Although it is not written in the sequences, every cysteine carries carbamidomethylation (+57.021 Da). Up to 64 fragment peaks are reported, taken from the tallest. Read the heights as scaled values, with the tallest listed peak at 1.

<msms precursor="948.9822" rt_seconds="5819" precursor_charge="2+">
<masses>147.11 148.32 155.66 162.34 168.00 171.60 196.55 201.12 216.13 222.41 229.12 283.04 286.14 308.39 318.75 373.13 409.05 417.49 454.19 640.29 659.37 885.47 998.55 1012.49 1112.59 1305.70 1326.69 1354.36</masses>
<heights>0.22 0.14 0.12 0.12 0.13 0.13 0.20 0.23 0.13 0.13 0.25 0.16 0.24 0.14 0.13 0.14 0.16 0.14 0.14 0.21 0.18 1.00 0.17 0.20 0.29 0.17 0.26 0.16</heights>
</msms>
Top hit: VEGADVDVNLPEANIDVK (90%)
Chemical formula: C81H133N21O31 | Calculated mass: 1895.9476 Da | Explained intensity: 62% | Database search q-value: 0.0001 | Protein: AHNAK nucleoprotein (AHNAK, A0A671VWS5) | Observed mass: 1895.950 Da | Order taken from the database: V1-E2, A4-V6, D7-V8, P11-E12, A13-V17
Peaks accounted for: y1 at 147.11, a2 at 201.12, b2 at 229.12, b3 at 286.14, int EGAD at 373.13, b5-H2O at 454.19, int PEANID at 640.29, y6 at 659.37, y8 at 885.47, y9 at 998.55, b10 at 1012.49, y10 at 1112.59, y12 at 1326.69

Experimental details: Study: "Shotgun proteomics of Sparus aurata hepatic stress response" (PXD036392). The sample analysed here came from Sparus aurata. Conditions of this sample: material: liver; trial: net handling; time: 45 days. Proteins were cut into peptides with trypsin. Data were collected on Q Exactive.